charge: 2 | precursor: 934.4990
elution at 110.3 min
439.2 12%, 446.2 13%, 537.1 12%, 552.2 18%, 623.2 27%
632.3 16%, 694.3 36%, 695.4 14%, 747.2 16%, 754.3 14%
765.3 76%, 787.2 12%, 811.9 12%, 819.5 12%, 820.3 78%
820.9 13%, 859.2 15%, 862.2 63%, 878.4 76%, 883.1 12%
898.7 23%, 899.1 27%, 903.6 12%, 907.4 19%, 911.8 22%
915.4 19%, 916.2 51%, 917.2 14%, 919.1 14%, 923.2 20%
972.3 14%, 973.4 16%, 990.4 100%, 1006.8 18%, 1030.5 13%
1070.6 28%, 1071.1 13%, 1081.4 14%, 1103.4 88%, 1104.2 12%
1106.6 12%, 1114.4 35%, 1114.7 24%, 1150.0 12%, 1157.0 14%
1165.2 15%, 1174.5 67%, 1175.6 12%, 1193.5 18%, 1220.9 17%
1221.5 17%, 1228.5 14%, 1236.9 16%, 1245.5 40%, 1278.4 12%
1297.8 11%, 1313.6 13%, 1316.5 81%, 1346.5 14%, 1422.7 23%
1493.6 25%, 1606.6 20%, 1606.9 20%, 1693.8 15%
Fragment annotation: 446.2 (y4); 632.3 (y5); 747.2 (y6); 862.2 (y7); 990.4 (y8); 1103.4 (y9); 1174.5 (y10); 1245.5 (y11); 1316.5 (y12); 820.3 (y15²⁺); 439.2 (b4); 552.2 (b5); 694.3 (b7); 765.3 (b8); 878.4 (b9); 1422.7 (b13); 1493.6 (b14); 1606.6 (b15); 1693.8 (b16); 972.3 (y8-H2O); 623.2 (b6 or y11²⁺); 695.4 (b7 iso1); 1104.2 (y9 iso1); 1175.6 (y10 iso1)
Candidate: LDPLIAAALQDDWALSR (prob. 99%)
Formula: C84H134N22O26
Calculated mass: 1866.9840 Da
Bond coverage: 14 of 16
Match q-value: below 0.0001
Observed mass: 1866.983 Da
Order not fixed by the main ion series: L1-D2, P3-L4

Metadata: Species sampled: Rhizobium cf. leguminosarum. Experimental condition: material: whole cell lysate; treatment: sulfoquinovose. Proteolytic enzyme: trypsin. Fragmentation was carried out by CID, with LTQ Orbitrap Elite as the instrument. Fragment m/z values are accurate only to about 0.5.